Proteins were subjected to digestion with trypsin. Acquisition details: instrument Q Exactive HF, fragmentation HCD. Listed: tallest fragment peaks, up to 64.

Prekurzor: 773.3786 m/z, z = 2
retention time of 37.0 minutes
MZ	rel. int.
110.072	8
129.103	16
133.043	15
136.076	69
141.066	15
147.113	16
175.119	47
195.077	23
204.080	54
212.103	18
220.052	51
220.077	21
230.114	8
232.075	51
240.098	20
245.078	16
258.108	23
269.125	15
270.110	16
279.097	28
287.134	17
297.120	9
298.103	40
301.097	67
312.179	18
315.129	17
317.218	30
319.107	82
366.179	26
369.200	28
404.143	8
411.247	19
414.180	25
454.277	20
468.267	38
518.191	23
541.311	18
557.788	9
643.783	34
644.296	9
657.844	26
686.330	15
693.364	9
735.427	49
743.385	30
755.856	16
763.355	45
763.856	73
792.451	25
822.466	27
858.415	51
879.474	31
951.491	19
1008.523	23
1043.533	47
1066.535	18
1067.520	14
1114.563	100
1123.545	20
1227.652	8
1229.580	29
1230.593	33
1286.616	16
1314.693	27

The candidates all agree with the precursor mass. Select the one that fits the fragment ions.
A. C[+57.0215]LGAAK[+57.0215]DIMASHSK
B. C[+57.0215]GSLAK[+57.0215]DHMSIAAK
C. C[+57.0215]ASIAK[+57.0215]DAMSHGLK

Candidate C, C[+57.0215]ASIAK[+57.0215]DAMSHGLK. Matched ions (b and y): 2 for A, 2 for B and 16 for C.

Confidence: 90%
Annotation: 147.113 y1 | 317.218 y3 | 454.277 y4 | 541.311 y5 | 743.385 y7 | 858.415 y8 | 1043.533 y9 | 1114.563 y10 | 557.788 y10++ | 1227.652 y11 | 1314.693 y12 | 657.844 y12++ | 693.364 y13++ | 232.075 b2 | 319.107 b3 | 643.783 b12++ | 129.103 y1-H2O | 301.097 b3-H2O | 414.180 b4-H2O | 133.043 a1 | 204.080 a2 | 110.072 H immonium